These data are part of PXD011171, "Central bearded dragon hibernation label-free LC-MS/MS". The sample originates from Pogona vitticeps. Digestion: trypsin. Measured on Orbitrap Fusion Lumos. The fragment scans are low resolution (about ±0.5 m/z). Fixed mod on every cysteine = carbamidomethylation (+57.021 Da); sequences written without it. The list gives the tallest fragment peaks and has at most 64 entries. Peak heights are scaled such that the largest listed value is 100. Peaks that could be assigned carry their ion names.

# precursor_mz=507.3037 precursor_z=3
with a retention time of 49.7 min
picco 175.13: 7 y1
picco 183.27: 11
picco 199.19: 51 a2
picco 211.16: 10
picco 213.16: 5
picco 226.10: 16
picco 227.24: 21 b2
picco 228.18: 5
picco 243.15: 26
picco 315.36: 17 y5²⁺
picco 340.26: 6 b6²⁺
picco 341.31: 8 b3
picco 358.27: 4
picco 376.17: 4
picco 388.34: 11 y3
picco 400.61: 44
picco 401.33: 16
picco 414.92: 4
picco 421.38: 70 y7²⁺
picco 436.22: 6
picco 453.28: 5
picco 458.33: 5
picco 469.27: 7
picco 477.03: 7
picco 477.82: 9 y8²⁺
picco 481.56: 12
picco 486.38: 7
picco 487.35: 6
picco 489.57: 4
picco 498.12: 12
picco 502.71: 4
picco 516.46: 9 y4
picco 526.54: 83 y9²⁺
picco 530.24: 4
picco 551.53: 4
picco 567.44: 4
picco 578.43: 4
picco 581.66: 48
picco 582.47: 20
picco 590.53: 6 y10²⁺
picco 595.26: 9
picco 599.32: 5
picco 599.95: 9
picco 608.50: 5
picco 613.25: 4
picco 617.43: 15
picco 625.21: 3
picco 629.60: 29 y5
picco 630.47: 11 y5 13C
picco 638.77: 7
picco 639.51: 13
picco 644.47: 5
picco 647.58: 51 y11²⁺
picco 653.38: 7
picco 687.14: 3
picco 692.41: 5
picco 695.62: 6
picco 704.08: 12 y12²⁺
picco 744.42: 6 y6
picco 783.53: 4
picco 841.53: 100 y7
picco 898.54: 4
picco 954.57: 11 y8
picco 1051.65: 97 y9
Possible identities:
#1 LINQPLPDLKNVR - confident
Formula: C68H118N20O19 | Bonds covered: 11 of 12 | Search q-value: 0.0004 | Protein's organism: Pogona vitticeps